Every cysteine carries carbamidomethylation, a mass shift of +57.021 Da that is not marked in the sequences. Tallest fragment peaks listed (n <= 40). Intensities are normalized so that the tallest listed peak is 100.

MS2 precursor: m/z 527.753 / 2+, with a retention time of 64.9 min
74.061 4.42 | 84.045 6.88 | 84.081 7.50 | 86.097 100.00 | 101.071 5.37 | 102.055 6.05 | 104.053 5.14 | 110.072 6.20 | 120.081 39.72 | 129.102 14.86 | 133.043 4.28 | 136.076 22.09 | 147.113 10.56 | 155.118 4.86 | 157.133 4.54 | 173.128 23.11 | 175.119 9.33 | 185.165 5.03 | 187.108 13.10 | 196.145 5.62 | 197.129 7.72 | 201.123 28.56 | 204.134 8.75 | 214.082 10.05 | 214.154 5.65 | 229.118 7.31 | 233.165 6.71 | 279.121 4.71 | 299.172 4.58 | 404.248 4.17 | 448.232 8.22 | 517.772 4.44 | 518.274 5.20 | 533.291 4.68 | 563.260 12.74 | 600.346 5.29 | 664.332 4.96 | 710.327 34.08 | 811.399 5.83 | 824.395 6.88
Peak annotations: {"175.119": "y1 +R", "448.232": "y3 +IC", "563.260": "y4 +D", "710.327": "y5 +F", "214.082": "b3-H2O", "173.128": "int(SI-CO)", "201.123": "int(SI)", "229.118": "int(DI)", "86.097": "immonium L/I", "120.081": "immonium F", "133.043": "immonium C(cam)"}
Top hit: GSSIFDICR
Confidence: 0.99
Formula: C44H71N13O15S
Calculated mass: 1053.4913 Da
Bond coverage: 4 of 8
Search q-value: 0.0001
Source protein: cysteine--tRNA ligase (GL50803_005867, E2RTX1)
Position in protein: 89-97
Taxon: Giardia intestinalis
Order not fixed by the main ion series: G1-I4, I7-C8

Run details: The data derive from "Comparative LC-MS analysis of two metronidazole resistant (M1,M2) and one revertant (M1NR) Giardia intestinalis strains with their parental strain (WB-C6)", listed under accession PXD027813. Taxon: Giardia lamblia ATCC 50803. Recorded for this sample: material: trophozoite cells; medium: TYI-S-33; strain: WB-C6; genotype: parental, metronidazole sensitive. Enzyme: trypsin. Recorded with HCD fragmentation (instrument: Q Exactive Plus).